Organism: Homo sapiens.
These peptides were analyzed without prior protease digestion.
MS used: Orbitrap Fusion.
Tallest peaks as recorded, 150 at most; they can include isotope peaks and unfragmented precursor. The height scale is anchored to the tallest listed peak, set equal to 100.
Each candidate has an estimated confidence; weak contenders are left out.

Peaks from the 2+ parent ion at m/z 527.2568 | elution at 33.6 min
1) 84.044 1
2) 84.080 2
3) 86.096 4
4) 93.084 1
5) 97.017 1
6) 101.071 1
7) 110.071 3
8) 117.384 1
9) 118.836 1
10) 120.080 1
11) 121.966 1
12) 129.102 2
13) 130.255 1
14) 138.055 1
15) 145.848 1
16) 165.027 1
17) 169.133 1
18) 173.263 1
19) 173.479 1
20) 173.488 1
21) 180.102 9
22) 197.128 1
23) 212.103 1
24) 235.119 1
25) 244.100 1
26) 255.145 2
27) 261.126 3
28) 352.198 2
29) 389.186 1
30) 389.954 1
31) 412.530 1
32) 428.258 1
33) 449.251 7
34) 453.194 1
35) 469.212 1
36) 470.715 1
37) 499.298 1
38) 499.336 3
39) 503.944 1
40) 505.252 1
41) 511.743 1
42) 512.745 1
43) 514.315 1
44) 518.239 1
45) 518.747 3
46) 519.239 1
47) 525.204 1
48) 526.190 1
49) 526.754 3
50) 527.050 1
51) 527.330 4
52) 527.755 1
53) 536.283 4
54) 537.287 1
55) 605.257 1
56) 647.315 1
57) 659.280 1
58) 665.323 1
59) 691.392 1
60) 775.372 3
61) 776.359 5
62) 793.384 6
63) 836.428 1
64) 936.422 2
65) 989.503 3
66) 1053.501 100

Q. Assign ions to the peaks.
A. 255.15 (y2+), 352.20 (y3+), 449.25 (y4+), 536.28 (y5+), 665.32 (y6+), 793.38 (y7+), 470.72 (y8++), 261.13 (b2+), 389.19 (b3+), 605.26 (b5+), 936.42 (b8+), 647.32 (y6-H2O+), 775.37 (y7-H2O+), 776.36 (y7-NH3+), 197.13 (b2-CH4SO+), 518.75 (precursor-NH3++), 1053.50 (precursor+), 84.04 (imm(E-H2O)), 86.10 (imm(L/I)), 101.07 (imm(Q)), 110.07 (imm(H)), 537.29 (y5+ isotope)

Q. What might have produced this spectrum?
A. LM(+15.99)QESPPHV [confident, 99%]

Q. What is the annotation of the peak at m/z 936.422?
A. The ion observed at m/z 936.422 is b8+. It represents the first 8 residues (LMQESPPH), charge 1+.

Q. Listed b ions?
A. b2, b3, b5 and b8.